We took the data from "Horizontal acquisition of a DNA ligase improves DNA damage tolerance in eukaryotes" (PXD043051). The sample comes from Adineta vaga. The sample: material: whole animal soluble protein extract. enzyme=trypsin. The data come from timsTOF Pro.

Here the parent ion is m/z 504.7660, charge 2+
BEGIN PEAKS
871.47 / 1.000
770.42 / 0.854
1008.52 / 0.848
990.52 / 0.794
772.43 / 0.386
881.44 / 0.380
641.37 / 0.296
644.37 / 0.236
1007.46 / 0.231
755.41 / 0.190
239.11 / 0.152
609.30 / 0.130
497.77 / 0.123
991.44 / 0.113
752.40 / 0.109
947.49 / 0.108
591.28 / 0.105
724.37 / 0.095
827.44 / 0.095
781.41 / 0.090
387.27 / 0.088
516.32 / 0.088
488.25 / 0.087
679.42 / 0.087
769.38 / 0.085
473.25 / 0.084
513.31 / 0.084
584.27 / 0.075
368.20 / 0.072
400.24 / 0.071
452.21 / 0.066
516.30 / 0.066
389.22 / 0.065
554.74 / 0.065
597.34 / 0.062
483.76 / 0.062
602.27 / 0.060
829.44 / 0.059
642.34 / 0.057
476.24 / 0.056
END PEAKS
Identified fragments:
400.24	y3
513.31	y4
641.37	y5
770.42	y6
871.47	y7
239.11	b2
609.30	b5
752.40	y6-H2O
591.28	b5-H2O
1008.52	precursor
Match: HTEQLQPR (0.65); HTEQIQPR (0.35)
Leucine and isoleucine cannot be told apart here.